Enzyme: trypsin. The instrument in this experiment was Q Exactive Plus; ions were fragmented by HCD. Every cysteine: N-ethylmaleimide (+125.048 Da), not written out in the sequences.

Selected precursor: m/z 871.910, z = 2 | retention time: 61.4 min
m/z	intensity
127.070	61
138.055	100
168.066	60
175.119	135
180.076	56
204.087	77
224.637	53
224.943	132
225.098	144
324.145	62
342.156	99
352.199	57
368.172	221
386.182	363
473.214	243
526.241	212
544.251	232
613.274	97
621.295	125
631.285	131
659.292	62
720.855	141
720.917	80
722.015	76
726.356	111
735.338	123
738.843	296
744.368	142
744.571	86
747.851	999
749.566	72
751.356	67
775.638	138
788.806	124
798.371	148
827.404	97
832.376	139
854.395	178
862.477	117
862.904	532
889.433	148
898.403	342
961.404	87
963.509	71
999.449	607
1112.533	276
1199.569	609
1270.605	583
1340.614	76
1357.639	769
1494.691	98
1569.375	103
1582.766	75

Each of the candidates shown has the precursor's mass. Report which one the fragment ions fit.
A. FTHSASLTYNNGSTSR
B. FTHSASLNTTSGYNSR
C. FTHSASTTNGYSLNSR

Choice A (FTHSASLTYNNGSTSR).

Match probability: 0.99
Peak assignments: 175.119 [y1]; 621.295 [y6]; 735.338 [y7]; 898.403 [y8]; 999.449 [y9]; 1112.533 [y10]; 1199.569 [y11]; 1270.605 [y12]; 1357.639 [y13]; 1494.691 [y14]; 747.851 [y14++]; 798.371 [y15++]; 386.182 [b3]; 473.214 [b4]; 544.251 [b5]; 631.285 [b6]; 744.368 [b7]; 1340.614 [y13-NH3]; 738.843 [y14-H2O++]; 368.172 [b3-H2O]; 526.241 [b5-H2O]; 613.274 [b6-H2O]; 726.356 [b7-H2O]; 827.404 [b8-H2O]; 862.904 [precursor-H2O++]; 225.098 [HS internal]